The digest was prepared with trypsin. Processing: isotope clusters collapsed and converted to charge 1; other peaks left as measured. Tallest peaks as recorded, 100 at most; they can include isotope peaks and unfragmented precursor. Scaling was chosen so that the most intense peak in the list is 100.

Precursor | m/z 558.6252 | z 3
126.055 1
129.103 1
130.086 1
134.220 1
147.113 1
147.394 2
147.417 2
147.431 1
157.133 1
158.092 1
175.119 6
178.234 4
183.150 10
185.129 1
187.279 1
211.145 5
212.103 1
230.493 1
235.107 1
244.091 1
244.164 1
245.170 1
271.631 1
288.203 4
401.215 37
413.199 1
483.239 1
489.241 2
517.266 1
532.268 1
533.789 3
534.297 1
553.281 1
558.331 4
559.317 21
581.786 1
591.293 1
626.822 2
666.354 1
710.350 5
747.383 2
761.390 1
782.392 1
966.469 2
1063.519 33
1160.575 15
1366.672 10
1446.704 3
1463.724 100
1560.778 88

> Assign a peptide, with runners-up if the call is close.
* LPPNADLSRPPDPER (prob. 99%)

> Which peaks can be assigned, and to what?
y13 = 1463.72, y14 = 1560.78, y3 = 401.22, a2 = 183.15, y12 = 1366.67, y1 = 175.12, b2 = 211.15, y6 = 710.35, y9^2+ = 533.79, y13-17 = 1446.70, y11^2+ = 626.82, y10^2+ = 591.29, internal PN = 212.10, y1-17 = 158.09

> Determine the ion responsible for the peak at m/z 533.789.
m/z 533.789 is due to y9^2+, that is, the last 9 residues (LSRPPDPER), charge 2+.

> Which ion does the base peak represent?
You are looking at y13 at m/z 1463.724, which corresponds to the last 13 residues (PNADLSRPPDPER), charge 1+.

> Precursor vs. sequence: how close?
Error in ppm: +0.3 (calculated m/z 558.6250).